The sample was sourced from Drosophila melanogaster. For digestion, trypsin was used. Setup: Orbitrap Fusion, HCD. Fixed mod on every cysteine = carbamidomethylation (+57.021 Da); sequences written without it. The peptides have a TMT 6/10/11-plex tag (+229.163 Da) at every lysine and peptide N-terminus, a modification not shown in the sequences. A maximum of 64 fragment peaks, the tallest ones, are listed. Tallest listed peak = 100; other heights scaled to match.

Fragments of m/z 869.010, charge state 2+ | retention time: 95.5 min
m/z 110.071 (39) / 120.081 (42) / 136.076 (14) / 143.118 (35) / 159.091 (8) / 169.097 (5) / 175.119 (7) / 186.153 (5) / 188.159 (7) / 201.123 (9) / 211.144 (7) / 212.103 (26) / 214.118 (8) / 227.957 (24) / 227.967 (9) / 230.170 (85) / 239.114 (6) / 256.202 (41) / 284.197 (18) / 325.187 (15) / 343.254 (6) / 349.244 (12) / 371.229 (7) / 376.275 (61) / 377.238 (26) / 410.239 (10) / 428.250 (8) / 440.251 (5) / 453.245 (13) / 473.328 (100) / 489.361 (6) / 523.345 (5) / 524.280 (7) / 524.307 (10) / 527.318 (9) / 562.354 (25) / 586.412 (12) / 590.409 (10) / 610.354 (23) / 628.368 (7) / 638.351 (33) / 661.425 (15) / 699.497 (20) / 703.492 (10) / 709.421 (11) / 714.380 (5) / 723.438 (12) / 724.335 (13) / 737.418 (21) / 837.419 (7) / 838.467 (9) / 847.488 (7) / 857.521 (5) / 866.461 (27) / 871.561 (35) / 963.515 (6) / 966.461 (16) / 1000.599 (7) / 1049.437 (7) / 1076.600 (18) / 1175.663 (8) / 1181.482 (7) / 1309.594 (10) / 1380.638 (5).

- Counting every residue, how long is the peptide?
  10 residues long.

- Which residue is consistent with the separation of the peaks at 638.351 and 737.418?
  Gap of 99.067 observed, consistent with residue mass 99.068 for valine (V).

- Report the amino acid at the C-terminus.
  Lysine, written K.

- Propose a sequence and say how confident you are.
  {"FFNVEPLVWK": "99%"}

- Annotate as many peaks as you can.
  376.275 y1+, 562.354 y2+, 661.425 y3+, 871.561 y5+, 1000.599 y6+, 377.238 b1+, 524.307 b2+, 638.351 b3+, 737.418 b4+, 866.461 b5+, 963.515 b6+, 1076.600 b7+, 1175.663 b8+, 349.244 a1+, 610.354 a3+, 709.421 a4+, 838.467 a5+, 120.081 immonium F, 159.091 immonium W, 230.170 intact tag

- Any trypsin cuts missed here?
  There are none.

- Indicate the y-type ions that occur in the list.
  y1, y2, y3, y5 and y6.

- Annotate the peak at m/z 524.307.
  The annotation at m/z 524.307 is b2+, which stands for the first 2 residues (FF), charge 1+.

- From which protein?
  Nuclear pore complex protein Nup98-Nup96 (Nup98-96, Q9VCH5), residues 1185 to 1194.